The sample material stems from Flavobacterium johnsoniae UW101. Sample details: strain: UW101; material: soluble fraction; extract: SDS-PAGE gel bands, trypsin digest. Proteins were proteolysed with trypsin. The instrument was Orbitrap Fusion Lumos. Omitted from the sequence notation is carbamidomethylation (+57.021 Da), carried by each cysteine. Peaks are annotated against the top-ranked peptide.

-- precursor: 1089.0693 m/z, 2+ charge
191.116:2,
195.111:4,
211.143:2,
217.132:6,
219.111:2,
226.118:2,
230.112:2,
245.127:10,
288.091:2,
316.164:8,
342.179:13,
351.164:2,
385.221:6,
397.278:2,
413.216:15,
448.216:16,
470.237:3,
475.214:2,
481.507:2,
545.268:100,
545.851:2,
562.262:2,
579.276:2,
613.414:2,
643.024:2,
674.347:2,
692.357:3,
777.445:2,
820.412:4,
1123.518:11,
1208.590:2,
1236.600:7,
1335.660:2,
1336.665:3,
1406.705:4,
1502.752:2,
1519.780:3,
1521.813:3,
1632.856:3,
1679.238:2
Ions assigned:
351.16 → y4
448.22 → y5 +P
545.27 → y6 +P
579.28 → b5
692.36 → b6 +L
820.41 → b7 +Q
1123.52 → b10 +TSD
562.26 → b10^2
1236.60 → b11 +I
1335.66 → b12 +V
1406.71 → b13 +A
1519.78 → b14 +L
1632.86 → b15 +L
674.35 → b6-18
1502.75 → b14-17
191.12 → int. FA-28
195.11 → int. PP
211.14 → int. LP
217.13 → int. PF-28
219.11 → int. FA
230.11 → int. QT
245.13 → int. PF
316.16 → int. PFA
342.18 → int. PPF
397.28 → int. IVAL
413.22 → int. PPFA
470.24 → int. PPFAG
1336.67 → b12 13C
Plausible peptides:
- KADYTLQTSDIVALLPPFAGG | near certain
Modified residues: none; Elemental formula: C100H157N23O31; Precursor error: -8.1 ppm; Cleavages seen: 11 of 20; From protein: ThiamineS protein (Fjoh_4640, A5FAX2); Residues: 59-79; Measured neutral mass: 2176.124 Da